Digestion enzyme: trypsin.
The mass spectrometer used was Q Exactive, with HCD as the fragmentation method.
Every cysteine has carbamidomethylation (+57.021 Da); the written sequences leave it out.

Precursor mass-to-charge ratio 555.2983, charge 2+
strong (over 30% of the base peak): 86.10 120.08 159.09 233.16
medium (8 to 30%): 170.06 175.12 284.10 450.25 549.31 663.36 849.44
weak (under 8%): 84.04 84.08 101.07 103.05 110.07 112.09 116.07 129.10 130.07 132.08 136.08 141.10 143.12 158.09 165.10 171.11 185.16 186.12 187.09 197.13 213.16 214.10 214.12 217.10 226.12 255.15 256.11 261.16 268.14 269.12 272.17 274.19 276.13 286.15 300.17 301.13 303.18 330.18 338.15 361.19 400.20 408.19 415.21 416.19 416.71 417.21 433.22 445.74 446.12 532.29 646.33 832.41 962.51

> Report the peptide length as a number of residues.
Peptide length = 8 residues.

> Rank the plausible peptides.
FLWNVFQR (prob. 99%)

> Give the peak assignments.
84.04 imm. Q-NH3
86.10 imm. L/I
101.07 imm. Q
112.09 imm. R-NH3
120.08 imm. F
158.09 y1-NH3+
159.09 imm. W
175.12 y1+
186.12 NV-CO internal
214.12 NV internal
233.16 a2+
261.16 b2+
272.17 LW-CO internal
276.13 FQ internal
286.15 y2-NH3+
300.17 LW internal
301.13 WN internal
303.18 y2+
361.19 NVF internal
400.20 WNV internal
416.71 y6-NH3++
433.22 y3-NH3+
450.25 y3+
532.29 y4-NH3+
549.31 y4+
646.33 y5-NH3+
663.36 y5+
832.41 y6-NH3+
849.44 y6+

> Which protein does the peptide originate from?
Programmed cell death protein 6 (PDCD6, O75340), residues 27 to 34.

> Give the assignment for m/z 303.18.
m/z 303.18: y2+, the last 2 residues (QR), charge 1+.